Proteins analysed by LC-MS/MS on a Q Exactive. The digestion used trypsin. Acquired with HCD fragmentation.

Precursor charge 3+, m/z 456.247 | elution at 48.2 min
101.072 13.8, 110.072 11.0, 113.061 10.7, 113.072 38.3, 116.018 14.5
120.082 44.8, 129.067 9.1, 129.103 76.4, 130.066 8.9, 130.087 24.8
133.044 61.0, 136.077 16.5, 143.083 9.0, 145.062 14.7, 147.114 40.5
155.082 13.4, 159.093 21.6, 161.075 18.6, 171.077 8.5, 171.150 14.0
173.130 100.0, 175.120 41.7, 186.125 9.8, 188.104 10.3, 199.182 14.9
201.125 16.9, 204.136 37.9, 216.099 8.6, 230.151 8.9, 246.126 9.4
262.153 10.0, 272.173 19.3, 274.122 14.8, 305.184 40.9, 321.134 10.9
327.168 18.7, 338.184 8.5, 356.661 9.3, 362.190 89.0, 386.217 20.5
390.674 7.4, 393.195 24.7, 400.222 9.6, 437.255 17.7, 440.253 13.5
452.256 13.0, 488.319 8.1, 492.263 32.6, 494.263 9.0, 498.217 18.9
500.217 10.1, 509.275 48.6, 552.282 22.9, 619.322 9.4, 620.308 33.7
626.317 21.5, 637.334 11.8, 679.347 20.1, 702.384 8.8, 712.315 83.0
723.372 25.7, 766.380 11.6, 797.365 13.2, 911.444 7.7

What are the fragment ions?
147.114 -> y1 +K | 204.136 -> y2 +G | 305.184 -> y3 +T | 452.256 -> y4 +F | 509.275 -> y5 +G | 637.334 -> y6 +Q | 797.365 -> y7 +C[Carbamidomethyl] | 216.099 -> b2 +NT | 129.103 -> y1-H2O | 130.087 -> y1-NH3 | 186.125 -> y2-H2O | 619.322 -> y6-H2O | 620.308 -> y6-NH3 | 390.674 -> y7-NH3 2+ | 327.168 -> b3-NH3 | 440.253 -> b4-NH3 | 188.104 -> a2 | 101.072 -> immonium Q | 120.082 -> immonium F | 133.044 -> immonium C(cam)

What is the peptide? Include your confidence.
NTKIIC[Carbamidomethyl]QGFTGK
Estimated probability: 99%

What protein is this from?
Succinate--CoA ligase [ADP/GDP-forming] subunit alpha, mitochondrial (SUCLG1, P53597), residues 55 to 66.

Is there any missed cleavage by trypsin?
1, located after K3.